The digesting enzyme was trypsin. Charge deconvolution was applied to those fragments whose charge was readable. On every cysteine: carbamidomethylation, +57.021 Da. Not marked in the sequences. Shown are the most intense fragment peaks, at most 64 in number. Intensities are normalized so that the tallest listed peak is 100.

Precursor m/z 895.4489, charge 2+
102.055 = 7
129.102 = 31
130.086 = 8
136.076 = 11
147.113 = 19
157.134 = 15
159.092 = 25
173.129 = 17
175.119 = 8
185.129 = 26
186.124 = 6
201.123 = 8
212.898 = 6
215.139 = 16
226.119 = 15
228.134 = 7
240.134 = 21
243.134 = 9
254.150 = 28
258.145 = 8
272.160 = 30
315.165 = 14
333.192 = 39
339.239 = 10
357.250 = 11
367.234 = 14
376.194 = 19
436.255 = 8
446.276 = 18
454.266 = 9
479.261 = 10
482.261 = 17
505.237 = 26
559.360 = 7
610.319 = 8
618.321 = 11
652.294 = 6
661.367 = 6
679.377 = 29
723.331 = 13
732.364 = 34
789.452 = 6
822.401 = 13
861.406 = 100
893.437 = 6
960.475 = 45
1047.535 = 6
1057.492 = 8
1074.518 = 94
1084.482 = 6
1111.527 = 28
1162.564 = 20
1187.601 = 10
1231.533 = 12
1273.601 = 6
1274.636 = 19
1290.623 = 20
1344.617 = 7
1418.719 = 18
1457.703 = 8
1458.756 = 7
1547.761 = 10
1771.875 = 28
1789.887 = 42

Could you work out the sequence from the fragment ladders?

The precursor appears at m/z 895.4489 with charge 2+; its neutral mass is 1788.883 Da.

With water plus a proton (19.018) as the starting point, the y ladder from the C-terminus reads:
y1 147.113: +128.095 = K
y2 333.192: +186.079 = W
y3 446.276: +113.084 = L/I
y4 559.360: +113.084 = L/I
y6 789.452: +230.092 = perhaps E + T, or M + V (order unknown)
y8 1047.535: +258.083 = possibly E + E
y9 1162.564: +115.029 = D
y10 1290.623: +128.059 = Q
y11 1418.719: +128.096 = K
y12 1547.761: +129.042 = E
Last y ion to MH+: 242.13 = perhaps E + L/I, or K + N (order unknown)

b ladder, read from the N-terminal end, beginning with a proton (1.007):
b2 243.134: +242.127 = perhaps E + L/I, or K + N (order unknown)
b(n) 1231.533: +988.399 = a stretch that the mass alone does not identify
b(n) 1344.617: +113.084 = L/I
b(n) 1457.703: +113.086 = L/I
Difference between MH+ less water and the last b ion: 314.18 = perhaps K + W (order unknown)

That gives <242.127>EKQD<258.083><230.092>LLWK; these steps do not settle the rest. Each L may be isoleucine.

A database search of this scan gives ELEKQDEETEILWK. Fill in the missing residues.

EL weighs 242.127, for the gap of 242.127.
EE weighs 258.085, for the gap of 258.083.
TE weighs 230.090, for the gap of 230.092.
Total: 1788.878 Da calculated, 1788.883 Da from the precursor.

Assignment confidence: 99%
Fragment ions: a1 at 102.055, y1-H2O at 129.102, y1-NH3 at 130.086, y1 at 147.113, imm. W at 159.092, a2 at 215.139, b2 at 243.134, y2 at 333.192, y3 at 446.276, b4-H2O at 482.261, y4 at 559.360, b5-H2O at 610.319, y6 at 789.452, b13^2 at 822.401, y8 at 1047.535, b9-H2O at 1084.482, y9 at 1162.564, b10 at 1231.533, y10-NH3 at 1273.601, y10 at 1290.623, b11 at 1344.617, y11 at 1418.719, b12 at 1457.703, y12 at 1547.761, prec at 1789.887